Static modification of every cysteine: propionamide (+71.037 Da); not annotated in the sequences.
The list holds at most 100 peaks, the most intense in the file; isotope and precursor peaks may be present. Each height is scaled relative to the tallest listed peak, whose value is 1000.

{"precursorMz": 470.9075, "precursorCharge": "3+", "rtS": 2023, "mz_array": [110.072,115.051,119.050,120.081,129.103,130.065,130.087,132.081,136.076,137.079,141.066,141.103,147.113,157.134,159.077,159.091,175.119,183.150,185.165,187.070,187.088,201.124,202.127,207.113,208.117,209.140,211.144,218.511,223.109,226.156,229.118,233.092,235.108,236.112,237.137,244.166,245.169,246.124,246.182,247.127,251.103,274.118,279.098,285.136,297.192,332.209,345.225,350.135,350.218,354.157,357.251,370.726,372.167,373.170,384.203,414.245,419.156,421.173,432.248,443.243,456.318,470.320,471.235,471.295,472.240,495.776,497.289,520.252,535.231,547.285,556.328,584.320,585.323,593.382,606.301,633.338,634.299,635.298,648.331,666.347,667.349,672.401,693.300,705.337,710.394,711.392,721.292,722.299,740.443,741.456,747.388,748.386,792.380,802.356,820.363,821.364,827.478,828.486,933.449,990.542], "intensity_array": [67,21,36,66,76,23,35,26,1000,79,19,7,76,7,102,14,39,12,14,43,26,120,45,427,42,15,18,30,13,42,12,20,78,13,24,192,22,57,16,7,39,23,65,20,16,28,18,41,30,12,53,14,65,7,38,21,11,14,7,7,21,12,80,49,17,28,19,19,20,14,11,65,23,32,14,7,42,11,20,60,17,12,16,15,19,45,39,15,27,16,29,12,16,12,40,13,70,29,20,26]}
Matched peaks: 147.113 (y(1)), 244.166 (y(2)), 357.251 (y(3)), 456.318 (y(4)), 593.382 (y(5)), 297.192 (y(5) 2+), 740.443 (y(6)), 370.726 (y(6) 2+), 827.478 (y(7)), 414.245 (y(7) 2+), 990.542 (y(8)), 495.776 (y(8) 2+), 235.108 (b(2)), 350.135 (b(3)), 421.173 (b(4)), 129.103 (y(1)-H2O), 130.087 (y(1)-NH3), 226.156 (y(2)-H2O), 207.113 (a(2)), 159.077 (internal-DA-CO), 183.150 (internal-LP-CO), 187.070 (internal-DA), 209.140 (internal-HV-CO), 211.144 (internal-LP), 223.109 (internal-YS-CO), 233.092 (internal-YS-H2O), 237.137 (internal-HV), 251.103 (internal-YS), 279.098 (internal-YD), 285.136 (internal-FH), 350.218 (internal-HVL), 354.157 (internal-SFH-H2O), 372.167 (internal-SFH), 384.203 (internal-FHV), 471.235 (internal-SFHV), 497.289 (internal-FHVL), 535.231 (internal-YSFH), 110.072 (imm. H), 120.081 (imm. F), 136.076 (imm. Y), 137.079 (imm. Y isotope), 208.117 (a(2) isotope), 236.112 (b(2) isotope), 245.169 (y(2) isotope), 373.170 (internal-SFH isotope), 472.240 (internal-SFHV isotope), 828.486 (y(7) isotope)
Suggested sequence: AYDAYSFHVLPK
Probability: 0.99
Could also be: -
Mods: none
Matched intensity: 72%
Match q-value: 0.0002
Neutral mass: 1409.701 Da

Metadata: Peptides were produced with trypsin as the protease. Acquisition was done on Q Exactive.